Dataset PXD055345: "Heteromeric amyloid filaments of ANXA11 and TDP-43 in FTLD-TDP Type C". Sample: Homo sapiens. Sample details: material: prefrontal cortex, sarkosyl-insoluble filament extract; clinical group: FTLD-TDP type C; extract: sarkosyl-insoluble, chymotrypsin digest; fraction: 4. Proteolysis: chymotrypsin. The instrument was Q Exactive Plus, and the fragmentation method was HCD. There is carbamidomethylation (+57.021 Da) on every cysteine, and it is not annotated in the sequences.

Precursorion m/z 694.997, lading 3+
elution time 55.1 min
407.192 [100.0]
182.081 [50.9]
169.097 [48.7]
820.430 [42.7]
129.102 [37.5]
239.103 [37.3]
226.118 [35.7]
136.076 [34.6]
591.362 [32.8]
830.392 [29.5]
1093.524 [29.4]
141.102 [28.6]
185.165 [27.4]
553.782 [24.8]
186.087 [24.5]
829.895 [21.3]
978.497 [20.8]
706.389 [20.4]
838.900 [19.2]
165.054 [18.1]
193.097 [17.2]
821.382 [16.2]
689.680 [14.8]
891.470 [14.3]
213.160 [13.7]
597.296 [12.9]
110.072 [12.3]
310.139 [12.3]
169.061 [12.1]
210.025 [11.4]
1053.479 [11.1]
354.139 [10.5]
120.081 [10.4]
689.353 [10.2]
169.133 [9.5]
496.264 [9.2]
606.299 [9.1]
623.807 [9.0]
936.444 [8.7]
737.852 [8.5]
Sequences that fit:
  GQGGAGPVGGQGPRGMGPGTPAGY, probability 60%
  anything else, probability 40%
Neutral mass: 2081.969 Da
Annotation:
imm. Y	136.08
b2-NH3	169.06
y1	182.08
b2	186.09
internal-AGP	226.12
y2	239.10
y3	310.14
b5-NH3	354.14
y4	407.19
b8-H2O	606.30
b20-H2O(2+)	829.90
b20-NH3(2+)	830.39
b20(2+)	838.90
Further peaks fit a co-eluting peptide: VLKHSGPNSADSANDGFVRL (3+), giving b2 213.16, y5 591.36, y6 706.39, y7 820.43, y8 891.47, y9 978.50, y10 1093.52